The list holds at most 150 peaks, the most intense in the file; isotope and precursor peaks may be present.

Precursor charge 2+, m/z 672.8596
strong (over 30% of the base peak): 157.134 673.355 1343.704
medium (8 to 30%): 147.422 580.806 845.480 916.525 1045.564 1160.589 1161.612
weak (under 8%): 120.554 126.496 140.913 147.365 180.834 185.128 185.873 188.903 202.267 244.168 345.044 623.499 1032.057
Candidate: AIDEATQEALRK
Estimated probability: 90%
Molecular formula: C56H97N17O21
Intensity explained: 33%
Bond coverage: 4 of 11
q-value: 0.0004
Neutral mass: 1343.705 Da
Identified fragments: 157.134 [a2+], 1160.589 [y10+], 845.480 [y7+], 916.525 [y8+], 580.806 [y10++], 1045.564 [y9+], 185.128 [b2+]

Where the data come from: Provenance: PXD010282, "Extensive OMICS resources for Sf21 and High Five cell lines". Species in the dataset: Spodoptera frugiperda and Trichoplusia ni. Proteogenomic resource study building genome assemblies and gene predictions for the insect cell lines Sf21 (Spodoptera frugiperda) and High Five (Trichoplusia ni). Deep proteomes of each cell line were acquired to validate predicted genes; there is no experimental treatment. Conditions of this sample: strain: High Five; material: cells; extract: tryptic peptides, high pH reversed-phase prefractionated; method: MaxQuant Andromeda peak list, HCD FTMS. Cleaved with trypsin. Peaks come from MaxQuant's processed lists, in which most multiply charged fragments are given as 1+.